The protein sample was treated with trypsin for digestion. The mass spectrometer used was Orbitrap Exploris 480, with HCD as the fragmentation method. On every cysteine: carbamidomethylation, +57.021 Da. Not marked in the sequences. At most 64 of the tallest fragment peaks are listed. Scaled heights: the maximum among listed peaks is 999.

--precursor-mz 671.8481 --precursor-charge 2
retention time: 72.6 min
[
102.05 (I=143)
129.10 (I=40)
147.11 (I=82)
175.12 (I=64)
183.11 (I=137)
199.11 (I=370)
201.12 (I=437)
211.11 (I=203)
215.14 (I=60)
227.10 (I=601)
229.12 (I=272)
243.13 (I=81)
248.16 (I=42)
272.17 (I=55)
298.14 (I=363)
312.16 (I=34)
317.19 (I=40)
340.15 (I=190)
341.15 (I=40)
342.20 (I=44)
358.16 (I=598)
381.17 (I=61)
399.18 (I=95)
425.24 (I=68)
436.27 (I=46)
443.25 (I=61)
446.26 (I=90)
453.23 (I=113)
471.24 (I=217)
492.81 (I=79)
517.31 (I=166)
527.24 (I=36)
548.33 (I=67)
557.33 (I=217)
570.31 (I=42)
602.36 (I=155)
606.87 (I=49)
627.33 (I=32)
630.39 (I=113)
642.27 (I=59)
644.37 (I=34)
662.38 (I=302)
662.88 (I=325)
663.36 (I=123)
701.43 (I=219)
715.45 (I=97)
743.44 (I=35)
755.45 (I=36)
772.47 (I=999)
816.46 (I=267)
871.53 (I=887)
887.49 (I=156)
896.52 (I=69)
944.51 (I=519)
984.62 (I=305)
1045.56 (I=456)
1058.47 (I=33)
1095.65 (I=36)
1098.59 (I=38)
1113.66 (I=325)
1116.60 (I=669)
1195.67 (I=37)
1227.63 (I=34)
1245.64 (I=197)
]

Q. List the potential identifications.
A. PEATGADAISLAAR
Confidence in the match: 0.99

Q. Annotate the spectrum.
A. 102.05 -> immonium E, 175.12 -> y1, 199.11 -> a2, 227.10 -> b2, 298.14 -> b3, 317.19 -> y3, 381.17 -> b4-H2O, 399.18 -> b4, 517.31 -> y5, 527.24 -> b6, 630.39 -> y6, 642.27 -> b7, 701.43 -> y7, 816.46 -> y8, 887.49 -> y9, 944.51 -> y10, 1045.56 -> y11, 1098.59 -> y12-H2O, 1116.60 -> y12, 1227.63 -> y13-H2O, 1245.64 -> y13

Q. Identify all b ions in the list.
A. b2, b3, b4, b6 and b7.

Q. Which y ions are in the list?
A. y1, y3, y5, y6, y7, y8, y9, y10, y11, y12 and y13.

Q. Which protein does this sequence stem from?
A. Pyruvate kinase (ttuE, Q1MBY2, Rhizobium johnstonii), residues 350 to 363 (not unique: other genes encoding it, 5).